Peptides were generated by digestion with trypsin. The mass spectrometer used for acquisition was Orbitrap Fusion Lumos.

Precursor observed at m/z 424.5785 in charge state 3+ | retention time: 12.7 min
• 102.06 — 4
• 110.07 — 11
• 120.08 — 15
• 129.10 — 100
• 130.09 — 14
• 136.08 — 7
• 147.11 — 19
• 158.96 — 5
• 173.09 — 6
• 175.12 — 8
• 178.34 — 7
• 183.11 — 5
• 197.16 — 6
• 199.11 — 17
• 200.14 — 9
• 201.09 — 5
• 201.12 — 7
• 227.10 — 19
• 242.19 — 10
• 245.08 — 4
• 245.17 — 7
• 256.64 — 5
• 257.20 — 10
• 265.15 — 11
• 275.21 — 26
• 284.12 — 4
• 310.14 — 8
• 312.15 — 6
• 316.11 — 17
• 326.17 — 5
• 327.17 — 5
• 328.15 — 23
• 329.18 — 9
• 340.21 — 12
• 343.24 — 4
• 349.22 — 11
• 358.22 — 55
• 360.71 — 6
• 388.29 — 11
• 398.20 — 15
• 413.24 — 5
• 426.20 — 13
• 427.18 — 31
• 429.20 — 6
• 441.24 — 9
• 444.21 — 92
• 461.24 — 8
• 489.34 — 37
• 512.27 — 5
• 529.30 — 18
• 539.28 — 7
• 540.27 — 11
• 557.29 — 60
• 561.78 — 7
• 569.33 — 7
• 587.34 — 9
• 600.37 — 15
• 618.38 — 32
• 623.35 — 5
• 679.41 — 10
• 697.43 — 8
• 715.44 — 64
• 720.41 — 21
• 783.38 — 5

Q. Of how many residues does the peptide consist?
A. 11 residues in total.

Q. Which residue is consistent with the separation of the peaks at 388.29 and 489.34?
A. Here the gap is 101.05, a match for threonine (T) with its residue mass of 101.05.

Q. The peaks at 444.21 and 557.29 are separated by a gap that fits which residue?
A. The difference is 113.08, which corresponds to leucine or isoleucine (L/I), residue mass 113.08.

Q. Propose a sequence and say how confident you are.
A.
#1 KAEDIPETIKK	0.99

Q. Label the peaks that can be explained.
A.
147.11: y1
275.21: y2
388.29: y3
489.34: y4
245.17: y4++
618.38: y5
715.44: y6
358.22: y6++
200.14: b2
329.18: b3
444.21: b4
557.29: b5
129.10: y1-H2O
130.09: y1-NH3
257.20: y2-H2O
600.37: y5-H2O
697.43: y6-H2O
349.22: y6-H2O++
183.11: b2-NH3
312.15: b3-NH3
426.20: b4-H2O
427.18: b4-NH3
539.28: b5-H2O
540.27: b5-NH3
529.30: a5
173.09: int AE-CO
199.11: int PE-CO
201.09: int AE
227.10: int PE
242.19: int IK
245.08: int ED
310.14: int PET-H2O
316.11: int AED
326.17: int DIP
328.15: int PET
343.24: int TIK
429.20: int AEDI
441.24: int IPET
569.33: int PETIK
102.06: Imm-E

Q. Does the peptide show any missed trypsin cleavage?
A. 2: after K1 and K10.

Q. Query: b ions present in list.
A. b2, b3, b4 and b5.

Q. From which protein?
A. Acetolactate synthase (VC_2483, Q9KP90), residues 135 to 145.